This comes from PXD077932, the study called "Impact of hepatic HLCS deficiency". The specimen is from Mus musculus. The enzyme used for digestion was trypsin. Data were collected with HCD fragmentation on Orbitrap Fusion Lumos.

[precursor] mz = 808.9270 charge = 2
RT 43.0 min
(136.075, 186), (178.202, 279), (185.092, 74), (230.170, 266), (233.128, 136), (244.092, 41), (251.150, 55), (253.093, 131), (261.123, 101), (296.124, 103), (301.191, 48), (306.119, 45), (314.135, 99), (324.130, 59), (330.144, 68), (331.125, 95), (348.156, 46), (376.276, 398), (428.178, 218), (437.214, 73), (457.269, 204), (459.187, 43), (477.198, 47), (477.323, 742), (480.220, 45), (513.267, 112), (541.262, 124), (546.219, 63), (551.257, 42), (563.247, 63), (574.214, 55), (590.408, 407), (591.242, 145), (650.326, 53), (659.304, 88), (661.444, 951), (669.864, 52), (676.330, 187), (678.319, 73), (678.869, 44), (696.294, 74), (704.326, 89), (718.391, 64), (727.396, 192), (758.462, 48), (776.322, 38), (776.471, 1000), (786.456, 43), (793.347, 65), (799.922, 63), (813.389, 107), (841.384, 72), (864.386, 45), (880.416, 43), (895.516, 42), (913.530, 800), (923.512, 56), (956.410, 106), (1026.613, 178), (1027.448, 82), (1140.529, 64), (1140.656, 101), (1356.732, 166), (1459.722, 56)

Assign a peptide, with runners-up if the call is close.
- YPSENLHDAITK[+229.1629]	0.99

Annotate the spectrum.
136.075: imm Y
185.092: PS internal
230.170: whole tag
233.128: a2
244.092: EN internal
251.150: LH internal
253.093: HD internal
261.123: b2
296.124: PSE-H2O internal
314.135: PSE internal
324.130: HDA internal
330.144: b3-H2O
331.125: SEN internal
348.156: b3
376.276: y1
428.178: PSEN internal
437.214: LHDA internal
457.269: y6²⁺
459.187: b4-H2O
477.198: b4
477.323: y2
480.220: NLHD internal
541.262: PSENL internal
563.247: a5
574.214: b5-NH3
590.408: y3
591.242: b5
661.444: y4
669.864: y10-H2O²⁺
676.330: a6
678.319: PSENLH internal
678.869: y10²⁺
704.326: b6
718.391: y11-H2O²⁺
727.396: y11²⁺
758.462: y5-H2O
776.471: y5
799.922: parent-H2O²⁺
813.389: a7
841.384: b7
895.516: y6-H2O
913.530: y6
956.410: b8
1026.613: y7
1027.448: b9
1140.529: b10
1140.656: y8
1356.732: y10

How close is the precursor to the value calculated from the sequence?
Calculated m/z 808.9277 implies an error of -0.9 ppm.

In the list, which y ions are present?
y1, y2, y3, y4, y5, y6, y7, y8, y10 and y11.